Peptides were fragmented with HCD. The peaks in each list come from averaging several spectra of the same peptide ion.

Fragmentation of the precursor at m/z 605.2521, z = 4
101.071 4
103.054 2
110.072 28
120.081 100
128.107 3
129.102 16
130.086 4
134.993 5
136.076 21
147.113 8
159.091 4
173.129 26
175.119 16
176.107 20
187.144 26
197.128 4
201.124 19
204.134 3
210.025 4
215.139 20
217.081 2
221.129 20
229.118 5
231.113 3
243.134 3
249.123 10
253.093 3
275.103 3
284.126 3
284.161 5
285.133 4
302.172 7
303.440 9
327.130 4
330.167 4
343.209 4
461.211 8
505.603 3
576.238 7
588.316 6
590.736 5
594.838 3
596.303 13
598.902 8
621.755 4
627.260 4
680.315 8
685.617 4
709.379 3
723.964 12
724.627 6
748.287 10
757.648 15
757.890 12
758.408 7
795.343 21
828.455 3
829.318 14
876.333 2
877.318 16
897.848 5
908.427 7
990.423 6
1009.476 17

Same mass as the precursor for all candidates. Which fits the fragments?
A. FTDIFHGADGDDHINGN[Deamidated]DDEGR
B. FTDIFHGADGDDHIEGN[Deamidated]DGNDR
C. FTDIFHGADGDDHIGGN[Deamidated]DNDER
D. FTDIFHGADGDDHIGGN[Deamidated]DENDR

Answer: B

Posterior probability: 98%
Ion assignments: immonium H = 110.07 | immonium F = 120.08 | y1 = 175.12 | internal-DI-CO = 201.12 | internal-IE-CO = 215.14 | internal-TD = 217.08 | a2 = 221.13 | internal-DI = 229.12 | internal-IE = 243.13 | b2 = 249.12 | internal-DH = 253.09 | internal-FH = 285.13 | internal-TDI = 330.17 | y4 = 461.21 | y5 = 576.24 | y17^3+ = 598.90 | y11^2+ = 621.76 | y19^3+ = 685.62 | y20^3+ = 723.96 | y7 = 748.29 | y21^3+ = 757.65 | y16^2+ = 829.32 | y17^2+ = 897.85 | y9 = 990.42